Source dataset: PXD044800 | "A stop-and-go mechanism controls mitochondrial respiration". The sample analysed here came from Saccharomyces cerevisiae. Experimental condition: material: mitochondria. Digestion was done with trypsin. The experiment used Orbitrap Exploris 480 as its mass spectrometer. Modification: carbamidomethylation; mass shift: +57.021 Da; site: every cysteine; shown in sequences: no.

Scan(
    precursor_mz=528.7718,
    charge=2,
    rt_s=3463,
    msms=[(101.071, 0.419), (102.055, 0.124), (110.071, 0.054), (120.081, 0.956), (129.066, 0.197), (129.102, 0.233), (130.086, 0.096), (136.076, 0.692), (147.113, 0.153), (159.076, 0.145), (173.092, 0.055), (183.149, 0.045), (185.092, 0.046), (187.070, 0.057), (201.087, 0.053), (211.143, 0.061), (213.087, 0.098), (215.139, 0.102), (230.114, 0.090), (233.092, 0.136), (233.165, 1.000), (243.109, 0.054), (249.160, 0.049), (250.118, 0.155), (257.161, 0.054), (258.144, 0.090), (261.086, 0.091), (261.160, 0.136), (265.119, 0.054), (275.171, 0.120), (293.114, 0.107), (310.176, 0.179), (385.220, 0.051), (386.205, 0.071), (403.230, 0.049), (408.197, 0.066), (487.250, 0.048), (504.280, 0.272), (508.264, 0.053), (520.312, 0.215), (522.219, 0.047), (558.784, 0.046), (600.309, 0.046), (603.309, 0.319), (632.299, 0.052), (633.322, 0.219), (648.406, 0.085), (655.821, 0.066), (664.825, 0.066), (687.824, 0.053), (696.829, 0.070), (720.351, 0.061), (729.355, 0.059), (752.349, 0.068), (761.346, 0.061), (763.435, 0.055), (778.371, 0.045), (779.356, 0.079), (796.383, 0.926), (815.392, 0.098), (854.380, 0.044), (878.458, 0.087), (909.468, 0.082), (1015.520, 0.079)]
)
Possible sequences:
- FIYETQQK	near certain
Modified residues: none; Formula: C49H73N11O15; Calculated monoisotopic mass: 1055.5288 Da; Mass error: +0.3 ppm; Matched intensity: 65%; Stretches of unproven order: none
Assigned peaks:
101.071,imm(Q)
102.055,imm(E)
120.081,imm(F)
129.102,y1-H2O
130.086,y1-NH3
136.076,imm(Y)
147.113,y1
230.114,internal-TQ
233.165,a2
257.161,y2-H2O
258.144,y2-NH3
261.160,b2
265.119,internal-YE-CO
275.171,y2
293.114,internal-YE
385.220,y3-H2O
386.205,y3-NH3
403.230,y3
487.250,y4-NH3
504.280,y4
522.219,internal-YETQ
633.322,y5
778.371,y6-H2O
779.356,y6-NH3
796.383,y6
909.468,y7